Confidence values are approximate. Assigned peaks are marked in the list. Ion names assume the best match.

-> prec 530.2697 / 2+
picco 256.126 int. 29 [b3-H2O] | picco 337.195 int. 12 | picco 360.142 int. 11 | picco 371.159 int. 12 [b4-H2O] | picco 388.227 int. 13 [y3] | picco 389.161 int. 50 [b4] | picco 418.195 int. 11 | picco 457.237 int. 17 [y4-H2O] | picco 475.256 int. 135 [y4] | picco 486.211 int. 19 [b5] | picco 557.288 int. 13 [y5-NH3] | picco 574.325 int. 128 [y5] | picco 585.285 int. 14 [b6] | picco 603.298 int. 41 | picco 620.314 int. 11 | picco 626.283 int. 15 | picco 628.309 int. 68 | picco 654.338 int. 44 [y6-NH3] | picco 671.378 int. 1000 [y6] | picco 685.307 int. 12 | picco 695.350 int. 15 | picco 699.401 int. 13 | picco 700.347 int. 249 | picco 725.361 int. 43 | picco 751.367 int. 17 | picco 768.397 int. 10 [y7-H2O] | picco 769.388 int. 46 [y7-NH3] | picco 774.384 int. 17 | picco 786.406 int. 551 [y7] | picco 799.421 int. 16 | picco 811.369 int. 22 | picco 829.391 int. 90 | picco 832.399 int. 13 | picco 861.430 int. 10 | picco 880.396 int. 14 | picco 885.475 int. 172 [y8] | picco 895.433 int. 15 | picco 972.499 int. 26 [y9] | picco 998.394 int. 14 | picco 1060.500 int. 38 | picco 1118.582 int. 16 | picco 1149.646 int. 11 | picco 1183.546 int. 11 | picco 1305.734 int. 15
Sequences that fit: {"SSVDPVSVNR": "99%"}
Modified residues: none; Elemental formula: C43H74N14O17; Precursor error: -10.2 ppm; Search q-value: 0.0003

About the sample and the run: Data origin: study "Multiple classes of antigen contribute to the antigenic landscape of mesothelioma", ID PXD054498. The sample is from Homo sapiens. Sample conditions: material: pleural effusion cells; clinical group: epithelioid malignant pleural mesothelioma; extract: HLA class I peptides (W6/32 immunoprecipitation). A protease was not used on the sample before the peptides were measured. Instrument: Bruker Daltonics timsTOF series.